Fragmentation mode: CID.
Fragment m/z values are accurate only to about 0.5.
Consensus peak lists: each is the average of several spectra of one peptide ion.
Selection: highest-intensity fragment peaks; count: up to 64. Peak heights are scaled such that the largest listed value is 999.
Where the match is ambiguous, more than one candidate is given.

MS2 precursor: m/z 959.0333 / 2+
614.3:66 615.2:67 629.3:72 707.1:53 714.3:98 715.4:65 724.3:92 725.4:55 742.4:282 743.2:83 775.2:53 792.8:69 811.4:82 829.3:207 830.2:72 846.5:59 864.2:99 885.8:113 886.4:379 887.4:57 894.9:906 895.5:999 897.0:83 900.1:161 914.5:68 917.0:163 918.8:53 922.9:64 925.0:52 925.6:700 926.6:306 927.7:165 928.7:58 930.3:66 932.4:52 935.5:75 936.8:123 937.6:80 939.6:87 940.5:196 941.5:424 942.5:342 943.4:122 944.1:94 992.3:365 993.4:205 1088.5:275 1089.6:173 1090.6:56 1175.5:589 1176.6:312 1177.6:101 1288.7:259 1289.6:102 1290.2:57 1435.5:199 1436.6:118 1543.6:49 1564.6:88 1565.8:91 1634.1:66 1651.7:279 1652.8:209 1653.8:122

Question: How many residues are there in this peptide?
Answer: 16 amino acid residues.

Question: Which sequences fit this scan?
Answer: KHSEFISYPIQLVVTR
Posterior probability: 99%

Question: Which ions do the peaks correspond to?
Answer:
629.3: b5
714.3: a6
724.3: b6-18
742.4: b6
811.4: b7-18 or y7-17
829.3: b7
830.2: b7 isotope
894.9: y15^2
925.6: y8
926.6: y8 isotope
992.3: b8
993.4: b8 isotope
1088.5: y9
1089.6: y9 isotope
1175.5: y10
1176.6: y10 isotope
1288.7: y11
1289.6: y11 isotope
1435.5: y12
1436.6: y12 isotope
1564.6: y13
1651.7: y14
1652.8: y14 isotope

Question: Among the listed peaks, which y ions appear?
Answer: y8, y9, y10, y11, y12, y13, y14 and y15.

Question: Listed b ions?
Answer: b5, b6, b7 and b8.

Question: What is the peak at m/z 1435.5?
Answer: The peak at m/z 1435.5 is the ion y12, which here means the last 12 residues (FISYPIQLVVTR), charge 1+.